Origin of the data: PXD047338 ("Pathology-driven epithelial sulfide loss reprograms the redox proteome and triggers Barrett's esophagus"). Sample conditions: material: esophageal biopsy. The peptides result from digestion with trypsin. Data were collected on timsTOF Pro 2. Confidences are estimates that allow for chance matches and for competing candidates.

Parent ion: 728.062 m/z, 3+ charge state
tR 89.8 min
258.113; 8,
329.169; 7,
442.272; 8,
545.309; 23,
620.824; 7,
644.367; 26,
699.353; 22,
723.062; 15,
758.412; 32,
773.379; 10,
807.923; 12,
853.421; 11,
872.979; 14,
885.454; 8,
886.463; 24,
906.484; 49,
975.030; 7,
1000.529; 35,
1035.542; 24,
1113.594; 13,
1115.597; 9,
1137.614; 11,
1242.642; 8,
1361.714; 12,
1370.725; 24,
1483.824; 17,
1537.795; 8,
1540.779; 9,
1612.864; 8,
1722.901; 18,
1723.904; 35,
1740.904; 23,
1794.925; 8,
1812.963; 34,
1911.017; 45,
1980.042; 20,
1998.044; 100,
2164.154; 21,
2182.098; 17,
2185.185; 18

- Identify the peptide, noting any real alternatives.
  LASVAQELKEINQNVEIQR
Reliability: secure, 99%

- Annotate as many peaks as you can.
  y4 = 545.309, y5 = 644.367, y6 = 758.412, y7 = 886.463, y8 = 1000.529, y9 = 1113.594, y10 = 1242.642, y11 = 1370.725, y12 = 1483.824, y13 = 1612.864, y14 = 1740.904, y15++ = 906.484, y16 = 1911.017, y17 = 1998.044, b5 = 442.272, y14-H2O = 1722.901, y14-NH3 = 1723.904, y15-NH3 = 1794.925, y17-H2O = 1980.042

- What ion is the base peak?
  Assignment for m/z 1998.044: y17, i.e. the last 17 residues (SVAQELKEINQNVEIQR), charge 1+.

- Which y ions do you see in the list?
  y4, y5, y6, y7, y8, y9, y10, y11, y12, y13, y14, y15, y16 and y17.

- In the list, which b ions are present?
  b5.